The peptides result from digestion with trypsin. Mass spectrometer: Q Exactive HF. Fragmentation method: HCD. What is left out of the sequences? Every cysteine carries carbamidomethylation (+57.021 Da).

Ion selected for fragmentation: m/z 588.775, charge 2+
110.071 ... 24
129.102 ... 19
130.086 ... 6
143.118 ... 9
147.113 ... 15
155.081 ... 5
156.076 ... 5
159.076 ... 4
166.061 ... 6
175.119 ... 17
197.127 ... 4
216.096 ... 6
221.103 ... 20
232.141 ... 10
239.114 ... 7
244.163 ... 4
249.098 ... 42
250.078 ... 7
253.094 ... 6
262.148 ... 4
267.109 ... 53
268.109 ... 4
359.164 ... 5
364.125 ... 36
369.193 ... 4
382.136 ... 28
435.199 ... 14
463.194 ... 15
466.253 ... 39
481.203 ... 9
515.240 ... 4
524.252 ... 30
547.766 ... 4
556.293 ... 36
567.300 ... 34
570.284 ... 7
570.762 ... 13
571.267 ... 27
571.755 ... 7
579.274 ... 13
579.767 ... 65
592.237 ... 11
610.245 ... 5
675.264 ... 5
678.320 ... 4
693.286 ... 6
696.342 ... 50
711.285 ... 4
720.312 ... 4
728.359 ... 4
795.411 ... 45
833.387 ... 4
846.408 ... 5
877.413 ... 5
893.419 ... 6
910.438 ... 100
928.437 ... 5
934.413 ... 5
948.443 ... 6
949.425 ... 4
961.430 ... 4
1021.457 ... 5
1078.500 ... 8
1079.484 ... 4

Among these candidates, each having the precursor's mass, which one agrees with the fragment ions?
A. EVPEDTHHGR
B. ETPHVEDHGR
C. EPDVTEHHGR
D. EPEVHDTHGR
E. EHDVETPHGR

The answer is EHDVETPHGR, option E.

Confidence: near certain, 99%
Fragment matches: y1 175.119, y2 232.141, y4 466.253, y5 567.300, y6 696.342, y7 795.411, y8 910.438, y9++ 524.252, b2 267.109, b3 382.136, b4 481.203, b5 610.245, y8-NH3 893.419, b2-H2O 249.098, b3-H2O 364.125, b4-H2O 463.194, b5-H2O 592.237, b6-H2O 693.286, a2 239.114, precursor-H2O++ 579.767, int. HD 253.094, imm(H) 110.071